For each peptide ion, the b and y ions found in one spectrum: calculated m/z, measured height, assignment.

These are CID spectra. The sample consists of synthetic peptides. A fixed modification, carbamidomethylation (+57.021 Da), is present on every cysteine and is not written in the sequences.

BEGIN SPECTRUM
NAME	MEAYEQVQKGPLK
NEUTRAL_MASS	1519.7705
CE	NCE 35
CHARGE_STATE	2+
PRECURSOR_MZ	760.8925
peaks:
260.197,"10" [y(2)]
261.090,"90" [b(2)]
332.127,"220" [b(3)]
357.250,"80" [y(3)]
414.271,"390" [y(4)]
449.279,"40" [y(8)(2+)]
495.191,"50" [b(4)]
513.801,"50" [y(9)(2+)]
542.366,"240" [y(5)]
582.771,"10" [b(10)(2+)]
595.332,"200" [y(10)(2+)]
624.233,"60" [b(5)]
631.298,"999" [b(11)(2+)]
670.425,"290" [y(6)]
687.840,"20" [b(12)(2+)]
695.372,"180" [y(12)(2+)]
752.292,"200" [b(6)]
769.493,"220" [y(7)]
851.360,"140" [b(7)]
897.552,"390" [y(8)]
979.419,"100" [b(8)]
1026.594,"450" [y(9)]
1107.514,"80" [b(9)]
1164.535,"140" [b(10)]
1189.658,"180" [y(10)]
1260.695,"140" [y(11)]
1261.588,"100" [b(11)]
1374.672,"130" [b(12)]
1389.737,"20" [y(12)]
END SPECTRUM

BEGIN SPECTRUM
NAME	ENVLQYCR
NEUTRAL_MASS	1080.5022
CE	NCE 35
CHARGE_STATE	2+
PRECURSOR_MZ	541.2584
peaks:
175.119,"20" [y(1)]
244.093,"80" [b(2)]
335.150,"220" [y(2)]
343.161,"120" [b(3)]
370.181,"50" [y(5)(2+)]
419.716,"50" [y(6)(2+)]
456.245,"90" [b(4)]
476.737,"10" [y(7)(2+)]
498.213,"999" [y(3)]
584.304,"70" [b(5)]
626.271,"719" [y(4)]
739.356,"490" [y(5)]
747.367,"30" [b(6)]
838.424,"90" [y(6)]
907.398,"10" [b(7)]
952.467,"20" [y(7)]
END SPECTRUM

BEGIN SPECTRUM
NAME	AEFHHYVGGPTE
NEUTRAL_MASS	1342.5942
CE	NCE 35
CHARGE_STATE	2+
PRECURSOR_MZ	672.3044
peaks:
249.108,"35" [y(2)]
346.161,"210" [y(3)]
403.182,"123" [y(4)]
442.706,"53" [b(7)(2+)]
460.204,"280" [y(5)]
485.214,"70" [b(4)]
498.730,"70" [y(9)(2+)]
499.728,"88" [b(9)(2+)]
548.254,"140" [b(10)(2+)]
559.272,"193" [y(6)]
572.265,"193" [y(10)(2+)]
598.778,"438" [b(11)(2+)]
622.273,"140" [b(5)]
636.786,"70" [y(11)(2+)]
722.336,"53" [y(7)]
785.337,"263" [b(6)]
859.394,"105" [y(8)]
884.405,"999" [b(7)]
941.426,"245" [b(8)]
996.453,"88" [y(9)]
998.448,"368" [b(9)]
1143.522,"35" [y(10)]
END SPECTRUM

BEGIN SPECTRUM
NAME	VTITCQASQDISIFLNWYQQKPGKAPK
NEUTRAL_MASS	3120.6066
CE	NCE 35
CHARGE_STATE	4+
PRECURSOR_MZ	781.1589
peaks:
314.207,"10" [b(3)]
415.255,"30" [b(4)]
427.266,"10" [y(8)(2+)]
443.298,"20" [y(4)]
444.247,"10" [y(11)(3+)]
482.261,"30" [y(12)(3+)]
491.296,"20" [y(9)(2+)]
500.319,"20" [y(5)]
568.979,"40" [y(14)(3+)]
572.827,"50" [y(10)(2+)]
575.286,"50" [b(5)]
597.372,"50" [y(6)]
606.674,"30" [y(15)(3+)]
635.684,"60" [y(16)(3+)]
665.867,"50" [y(11)(2+)]
673.379,"60" [y(17)(3+)]
703.344,"100" [b(6)]
711.721,"40" [y(18)(3+)]
722.888,"250" [y(12)(2+)]
725.467,"70" [y(7)]
754.407,"80" [y(19)(3+)]
807.097,"140" [y(21)(3+)]
849.783,"110" [y(22)(3+)]
853.525,"509" [y(8)]
861.413,"40" [b(8)]
903.127,"569" [y(23)(3+)]
909.507,"120" [y(15)(2+)]
936.478,"20" [b(24)(3+)]
936.809,"999" [y(24)(3+)]
953.023,"719" [y(16)(2+)]
960.157,"60" [b(25)(3+)]
974.504,"789" [y(25)(3+)]
981.584,"40" [y(9)]
989.472,"50" [b(9)]
992.508,"80" [b(26)(3+)]
1008.187,"60" [y(26)(3+)]
1009.565,"110" [y(17)(2+)]
1067.078,"90" [y(18)(2+)]
1104.499,"110" [b(10)]
1131.108,"30" [y(19)(2+)]
1144.647,"10" [y(10)]
1174.624,"80" [y(20)(2+)]
1210.142,"20" [y(21)(2+)]
1217.583,"20" [b(11)]
1274.171,"40" [y(22)(2+)]
1304.615,"10" [b(12)]
END SPECTRUM